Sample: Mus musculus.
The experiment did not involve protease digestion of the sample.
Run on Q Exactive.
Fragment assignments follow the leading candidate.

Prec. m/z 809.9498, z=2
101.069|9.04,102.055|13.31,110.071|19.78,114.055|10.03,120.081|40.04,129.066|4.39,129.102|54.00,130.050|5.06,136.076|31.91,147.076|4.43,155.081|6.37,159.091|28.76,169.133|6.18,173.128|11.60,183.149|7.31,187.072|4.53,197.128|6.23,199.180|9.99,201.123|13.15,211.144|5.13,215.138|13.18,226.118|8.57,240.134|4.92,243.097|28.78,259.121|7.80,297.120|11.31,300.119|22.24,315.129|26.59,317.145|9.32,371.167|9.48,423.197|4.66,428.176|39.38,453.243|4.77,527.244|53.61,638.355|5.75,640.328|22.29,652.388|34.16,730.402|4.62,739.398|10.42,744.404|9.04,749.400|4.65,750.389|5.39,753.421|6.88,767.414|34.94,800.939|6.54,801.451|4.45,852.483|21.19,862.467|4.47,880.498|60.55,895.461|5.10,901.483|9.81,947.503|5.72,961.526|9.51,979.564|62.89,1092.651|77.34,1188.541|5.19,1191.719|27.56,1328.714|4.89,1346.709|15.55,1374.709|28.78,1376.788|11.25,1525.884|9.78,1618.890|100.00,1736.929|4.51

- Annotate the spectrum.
  652.388: y6, 767.414: y7 +D, 880.498: y8 +L, 979.564: y9 +V, 1092.651: y10 +L, 1191.719: y11 +V, 1376.788: y13 +GQ, 753.421: y14^2+ +E, 114.055: b1 +[Acetyl]-A, 243.097: b2 +E, 300.119: b3 +G, 428.176: b4 +Q, 527.244: b5 +V, 640.328: b6 +L, 739.398: b7 +V, 852.483: b8 +L, 1374.709: b13, 744.404: b14^2+ +L, 749.400: y7-H2O, 750.389: y7-NH3, 1346.709: a13, 800.939: precursor-H2O^2+, 1618.890: precursor, 187.072: int EG, 297.120: int EGQ-H2O, 315.129: int EGQ, 102.055: imm(E), 110.071: imm(H)

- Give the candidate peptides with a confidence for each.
  [Acetyl]-AEGQVLVLDGRGHLL
Match confidence: 99%

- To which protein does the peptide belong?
  Large ribosomal subunit protein uL13 (Rpl13a, P19253), residues 2 to 16.

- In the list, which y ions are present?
  y6, y7, y8, y9, y10, y11, y13 and y14.